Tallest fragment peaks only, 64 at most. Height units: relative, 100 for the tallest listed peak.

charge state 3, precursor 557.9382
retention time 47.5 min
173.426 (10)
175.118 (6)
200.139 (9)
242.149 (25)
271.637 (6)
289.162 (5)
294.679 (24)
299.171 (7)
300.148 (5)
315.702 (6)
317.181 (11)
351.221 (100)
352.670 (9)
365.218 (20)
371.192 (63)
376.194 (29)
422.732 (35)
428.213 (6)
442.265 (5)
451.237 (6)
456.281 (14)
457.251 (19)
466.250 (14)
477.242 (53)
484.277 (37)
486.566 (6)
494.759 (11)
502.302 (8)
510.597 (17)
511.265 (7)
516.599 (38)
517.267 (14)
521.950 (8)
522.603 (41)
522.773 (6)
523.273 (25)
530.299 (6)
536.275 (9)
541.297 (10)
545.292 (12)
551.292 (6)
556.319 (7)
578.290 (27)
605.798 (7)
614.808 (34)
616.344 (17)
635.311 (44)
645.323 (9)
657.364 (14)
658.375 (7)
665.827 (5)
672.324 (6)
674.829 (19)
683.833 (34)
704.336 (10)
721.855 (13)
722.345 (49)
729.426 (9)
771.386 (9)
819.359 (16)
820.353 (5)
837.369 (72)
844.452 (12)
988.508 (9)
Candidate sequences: {"[Acetyl]-AKYVM[Oxidation]ALDSGTTSNR": "very likely"}
Modifications: acetylation on the N-terminus and oxidation on M5; Mass error: -0.4 ppm
Fragment annotation:
  175.118 y1
  242.149 b2
  289.162 y2
  376.194 y3
  477.242 y4
  578.290 y5
  635.311 y6
  704.336 b6-H2O
  819.359 y8-H2O
  837.369 y8

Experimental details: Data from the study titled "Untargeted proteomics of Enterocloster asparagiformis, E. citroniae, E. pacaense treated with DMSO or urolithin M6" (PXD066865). Sample conditions: material: cell lysate; treatment: vehicle (DMSO); time: 4 h. The digestion used trypsin. MS instrument: Orbitrap Fusion.